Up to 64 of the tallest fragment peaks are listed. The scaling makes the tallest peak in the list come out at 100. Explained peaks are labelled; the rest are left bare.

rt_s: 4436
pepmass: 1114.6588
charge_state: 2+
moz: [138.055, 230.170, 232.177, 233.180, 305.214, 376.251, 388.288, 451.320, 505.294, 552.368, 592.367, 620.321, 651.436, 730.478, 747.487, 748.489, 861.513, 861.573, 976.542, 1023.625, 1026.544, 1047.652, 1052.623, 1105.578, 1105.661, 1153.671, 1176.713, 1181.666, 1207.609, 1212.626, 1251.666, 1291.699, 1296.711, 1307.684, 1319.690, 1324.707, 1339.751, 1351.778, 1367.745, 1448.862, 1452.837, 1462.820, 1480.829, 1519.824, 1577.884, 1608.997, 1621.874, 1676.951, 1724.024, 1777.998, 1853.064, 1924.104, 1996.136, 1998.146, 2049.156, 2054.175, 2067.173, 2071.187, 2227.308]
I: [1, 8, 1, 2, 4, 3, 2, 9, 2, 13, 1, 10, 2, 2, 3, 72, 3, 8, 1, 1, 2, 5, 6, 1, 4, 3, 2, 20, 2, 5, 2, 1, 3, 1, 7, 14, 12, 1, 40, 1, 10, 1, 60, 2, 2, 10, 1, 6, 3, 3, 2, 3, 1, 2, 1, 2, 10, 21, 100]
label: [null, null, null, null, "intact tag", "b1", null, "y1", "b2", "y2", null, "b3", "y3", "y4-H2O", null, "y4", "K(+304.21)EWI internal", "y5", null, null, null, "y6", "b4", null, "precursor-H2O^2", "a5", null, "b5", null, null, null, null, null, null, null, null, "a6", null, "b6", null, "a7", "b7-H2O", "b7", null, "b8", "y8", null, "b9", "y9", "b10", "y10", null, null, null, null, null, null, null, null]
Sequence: (+304.21)-AEDK(+304.21)EWIPVTK(+304.21)
Estimated confidence: firm
Mods: a TMTpro tag on the N-terminus, a TMTpro tag on K4 and a TMTpro tag on K11
Formula: C84[13C]21H169N17[15N]6O28
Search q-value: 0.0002
Residues the ladder does not order: none

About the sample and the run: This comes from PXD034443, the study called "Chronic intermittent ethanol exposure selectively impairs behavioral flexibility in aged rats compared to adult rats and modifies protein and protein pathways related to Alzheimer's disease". The sample was obtained from Rattus norvegicus. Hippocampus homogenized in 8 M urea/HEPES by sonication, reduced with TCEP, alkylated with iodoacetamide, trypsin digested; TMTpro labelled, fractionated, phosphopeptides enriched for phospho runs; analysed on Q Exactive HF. Recorded for this sample: material: hippocampus; time: young adult (8 weeks old at start); tmt mix: ethanol gavage and water gavage rats; fraction: 5. The digesting enzyme was trypsin. The measurements were made on Q Exactive HF.